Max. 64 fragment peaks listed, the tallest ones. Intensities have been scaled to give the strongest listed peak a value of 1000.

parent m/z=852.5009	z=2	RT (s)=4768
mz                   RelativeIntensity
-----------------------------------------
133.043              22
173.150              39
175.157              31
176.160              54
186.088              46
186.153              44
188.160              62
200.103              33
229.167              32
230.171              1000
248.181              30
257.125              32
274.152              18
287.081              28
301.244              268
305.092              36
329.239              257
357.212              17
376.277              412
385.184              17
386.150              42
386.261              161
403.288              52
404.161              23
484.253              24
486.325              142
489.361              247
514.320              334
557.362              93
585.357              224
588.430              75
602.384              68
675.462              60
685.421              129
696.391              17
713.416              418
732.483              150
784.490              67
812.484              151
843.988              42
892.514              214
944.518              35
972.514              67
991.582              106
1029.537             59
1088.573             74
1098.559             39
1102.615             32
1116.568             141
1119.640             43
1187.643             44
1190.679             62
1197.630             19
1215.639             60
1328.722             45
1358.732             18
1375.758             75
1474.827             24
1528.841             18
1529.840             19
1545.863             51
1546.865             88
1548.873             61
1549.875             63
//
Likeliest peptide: (+229.16)-VGQAQVC(+57.02)GSVLK(+229.16)
Match probability: 99%
Formula: C68[13C]8H132N18[15N]2O21S; Error: +3.9 ppm; Explained intensity: 87%; Bond coverage: 11 of 11; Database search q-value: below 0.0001; Protein match: Syntaphilin (Snph, Q80U23); Residues: 332-343; Protein's organism: Mus musculus
Peaks accounted for:
y1: 376.28
y2: 489.36
y3: 588.43
y4: 675.46
y5: 732.48
y6: 892.51
y7: 991.58
y8: 1119.64
y9: 1190.68
y11: 1375.76
b1: 329.24
b2: 386.26
b3: 514.32
b4: 585.36
b5: 713.42
b6: 812.48
b7: 972.51
b8: 1029.54
b9: 1116.57
b10: 1215.64
b11: 1328.72
y8-NH3: 1102.62
y11-NH3: 1358.73
b5-NH3: 696.39
b9-H2O: 1098.56
b10-H2O: 1197.63
a1: 301.24
a3: 486.33
a4: 557.36
a5: 685.42
a6: 784.49
a7: 944.52
a9: 1088.57
a10: 1187.64
precursor-NH3++: 843.99
internal GQ: 186.09
internal QA: 200.10
internal GQA: 257.13
internal C(+57.02)GS-H2O: 287.08
internal C(+57.02)GS: 305.09
internal GSVL: 357.21
internal GQAQ: 385.18
internal VC(+57.02)GS: 404.16
Imm-C(cam): 133.04
cleaved tag: 230.17

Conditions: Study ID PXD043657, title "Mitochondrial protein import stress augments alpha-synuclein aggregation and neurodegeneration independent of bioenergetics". The sample derives from Mus musculus. Recorded for this sample: material: spinal cord, Triton X-100 insoluble fraction; extract: 0.5% Triton X-100 insoluble fraction. enzyme=trypsin. Instrument used: Orbitrap Fusion Lumos.